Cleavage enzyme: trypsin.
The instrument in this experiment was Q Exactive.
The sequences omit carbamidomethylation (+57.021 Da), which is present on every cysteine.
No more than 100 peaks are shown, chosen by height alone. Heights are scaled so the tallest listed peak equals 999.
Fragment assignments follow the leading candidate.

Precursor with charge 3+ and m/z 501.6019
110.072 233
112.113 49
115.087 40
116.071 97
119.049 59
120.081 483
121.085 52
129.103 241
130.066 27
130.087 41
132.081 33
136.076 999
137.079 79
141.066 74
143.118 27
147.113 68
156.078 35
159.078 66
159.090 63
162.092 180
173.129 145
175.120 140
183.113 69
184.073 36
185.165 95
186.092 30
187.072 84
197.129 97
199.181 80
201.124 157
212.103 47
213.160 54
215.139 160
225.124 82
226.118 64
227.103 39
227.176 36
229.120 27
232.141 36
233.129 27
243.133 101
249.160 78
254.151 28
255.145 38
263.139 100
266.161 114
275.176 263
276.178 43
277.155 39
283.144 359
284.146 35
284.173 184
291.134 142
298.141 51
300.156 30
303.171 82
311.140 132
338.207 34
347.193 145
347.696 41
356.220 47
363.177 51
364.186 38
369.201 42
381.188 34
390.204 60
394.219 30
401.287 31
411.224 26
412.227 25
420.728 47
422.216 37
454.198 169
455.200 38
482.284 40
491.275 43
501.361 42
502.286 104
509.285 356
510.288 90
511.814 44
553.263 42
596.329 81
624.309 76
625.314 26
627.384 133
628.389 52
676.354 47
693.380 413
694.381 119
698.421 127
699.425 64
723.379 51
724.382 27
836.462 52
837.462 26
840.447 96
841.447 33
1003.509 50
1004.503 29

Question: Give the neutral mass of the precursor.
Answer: 1501.784 Da, which is the difference m/z − 1.00728 multiplied by 3.

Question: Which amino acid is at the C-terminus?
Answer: Arginine, written R.

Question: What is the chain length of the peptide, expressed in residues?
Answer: 13 residues.

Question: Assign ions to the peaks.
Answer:
110.07 → immonium H
120.08 → immonium F
121.09 → immonium F M+1
136.08 → immonium Y
137.08 → immonium Y M+1
159.08 → a2
175.12 → y1
187.07 → b2
232.14 → y2
233.13 → y4-17^2
300.16 → b3
347.19 → y6^2
347.70 → y6^2 M+1
364.19 → internal SLY
369.20 → y3
420.73 → y7^2
422.22 → internal NLHG
482.28 → y4
596.33 → y5
676.35 → y6-17
693.38 → y6
694.38 → y6 M+1
840.45 → y7
841.45 → y7 M+1
1003.51 → y8

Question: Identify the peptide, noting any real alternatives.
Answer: ADLSLYFPNLHGR 90%

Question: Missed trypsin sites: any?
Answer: No.